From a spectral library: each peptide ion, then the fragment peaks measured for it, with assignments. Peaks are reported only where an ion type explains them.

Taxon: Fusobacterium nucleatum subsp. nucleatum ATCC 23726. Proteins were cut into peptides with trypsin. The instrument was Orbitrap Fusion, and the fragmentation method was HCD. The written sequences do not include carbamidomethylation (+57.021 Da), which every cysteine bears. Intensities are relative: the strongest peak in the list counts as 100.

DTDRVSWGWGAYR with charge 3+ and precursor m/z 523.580
136.076 25 imm(Y)
159.092 79 imm(W)
175.119 19 y1
189.087 6 a2
216.114 9 internal WG-CO
244.109 8 internal WG
318.151 12 y5-NH3(2+)
321.157 14 y2-NH3
338.183 9 y2
409.221 10 y3
466.242 100 y4
488.211 15 b4
646.317 8 a6
652.322 24 y5
656.302 9 b6-H2O
674.312 21 b6
676.830 8 y11(2+)
709.344 36 y6
889.418 13 a8
917.413 31 b8
Estimated confidence: 99%

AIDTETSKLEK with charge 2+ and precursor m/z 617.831
129.102 41 y1-H2O
130.086 15 y1-NH3
147.113 26 y1
157.134 100 a2
185.129 27 b2
300.156 8 b3
705.416 17 y6
834.458 9 y7
935.501 17 y8
1032.520 10 y9-H2O
1050.533 31 y9
Estimated confidence: 99%

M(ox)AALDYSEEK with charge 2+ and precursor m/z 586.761
129.102 53 y1-H2O
130.086 29 y1-NH3
136.076 27 imm(Y)
147.113 67 y1
191.085 100 a2
219.080 92 b2
226.119 28 b3-CH4SO
258.145 69 y2-H2O
276.156 62 y2
290.118 54 b3
387.188 27 y3-H2O
492.231 45 y4
655.294 59 y5
770.324 53 y6
883.405 44 y7
954.443 47 y8
Estimated confidence: 99%

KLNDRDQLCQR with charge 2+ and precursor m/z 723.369
175.119 42 y1
286.152 8 y2-NH3
303.178 10 y2
446.183 12 y3-NH3
463.211 11 y3
471.257 10 b4
488.244 72 y7(2+)
576.290 9 y4
704.352 47 y5
714.363 21 parent-H2O(2+)
714.857 100 parent-NH3(2+)
742.386 38 b6
819.380 24 y6
870.441 7 b7
955.532 6 a8
958.454 11 y7-NH3
983.528 9 b8
1073.477 7 y8-NH3
1187.523 23 y9-NH3
1243.623 8 a10
1271.622 9 b10
1300.612 12 y10-NH3
Estimated confidence: 99%

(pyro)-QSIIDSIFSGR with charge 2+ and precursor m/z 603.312
120.081 5 imm(F)
158.092 7 y1-NH3
173.129 4 internal SI-CO
175.119 11 y1
201.123 7 internal SI
203.066 3 internal DS
215.114 6 y2-NH3
229.118 7 internal ID
232.141 10 y2
235.108 3 internal FS
284.161 10 a3
294.145 11 b3-H2O
298.140 15 internal IDS-H2O
302.146 10 y3-NH3
312.156 9 b3
316.151 11 internal IDS
319.173 24 y3
342.202 5 internal IID
397.245 17 a4
425.240 15 b4
449.215 9 y4-NH3
466.241 64 y4
540.267 4 b5
579.326 22 y5
609.289 4 b6-H2O
627.301 3 b6
648.348 4 y6-H2O
666.358 76 y6
763.375 16 y7-H2O
781.385 100 y7
876.460 5 y8-H2O
894.470 20 y8
Estimated confidence: 99%